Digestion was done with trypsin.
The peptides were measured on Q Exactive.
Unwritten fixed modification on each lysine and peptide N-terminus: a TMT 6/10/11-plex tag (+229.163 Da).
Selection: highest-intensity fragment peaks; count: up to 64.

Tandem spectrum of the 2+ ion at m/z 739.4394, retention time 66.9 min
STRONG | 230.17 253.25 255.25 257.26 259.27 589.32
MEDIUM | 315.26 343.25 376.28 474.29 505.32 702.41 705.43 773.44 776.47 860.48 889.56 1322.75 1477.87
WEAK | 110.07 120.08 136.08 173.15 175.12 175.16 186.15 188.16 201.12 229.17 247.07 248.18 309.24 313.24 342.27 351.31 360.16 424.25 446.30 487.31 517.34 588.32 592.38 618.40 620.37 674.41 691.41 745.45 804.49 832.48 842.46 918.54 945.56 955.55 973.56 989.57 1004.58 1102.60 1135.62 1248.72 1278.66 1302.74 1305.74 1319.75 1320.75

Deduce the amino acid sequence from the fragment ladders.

With a charge of 2+, the precursor at m/z 739.4394 amounts to 1476.864 Da as a neutral molecule.

y ions: C-terminus first, starting mass water plus a proton (19.018):
y1 376.28: +357.26 = K(+229.16)
y2 505.32: +129.04 = E
y3 618.40: +113.08 = L/I
y4 705.43: +87.03 = S
y5 776.47: +71.04 = A
y6 889.56: +113.09 = L/I
y7 1004.58: +115.02 = D
y8 1135.62: +131.04 = M
Mass difference, last y ion to MH+: 342.25 = L/I with the terminal +229.16

Starting from a proton (1.007), the b series reads from the N-terminus:
b1 343.25: +342.24 = L/I with the terminal +229.16
b2 474.29: +131.04 = M
b3 589.32: +115.03 = D
b4 702.41: +113.09 = L/I
b5 773.44: +71.03 = A
b6 860.48: +87.04 = S
b7 973.56: +113.08 = L/I
b8 1102.60: +129.04 = E
How far from the last b ion to MH+ minus water? 357.26 = K(+229.16)

IMDIASLEK is the matched peptide, and its calculated mass is 1476.863 Da. Caveat: nothing in these steps tells L from I.

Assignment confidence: firm
Fragment annotation:
  376.28 y1+
  505.32 y2+
  618.40 y3+
  705.43 y4+
  776.47 y5+
  889.56 y6+
  1004.58 y7+
  1135.62 y8+
  343.25 b1+
  474.29 b2+
  589.32 b3+
  702.41 b4+
  773.44 b5+
  860.48 b6+
  973.56 b7+
  1102.60 b8+
  487.31 y2-H2O+
  842.46 b6-H2O+
  955.55 b7-H2O+
  315.26 a1+
  446.30 a2+
  674.41 a4+
  745.45 a5+
  832.48 a6+
  945.56 a7+
  1477.87 precursor+
  360.16 int(MDI)
  230.17 cleaved tag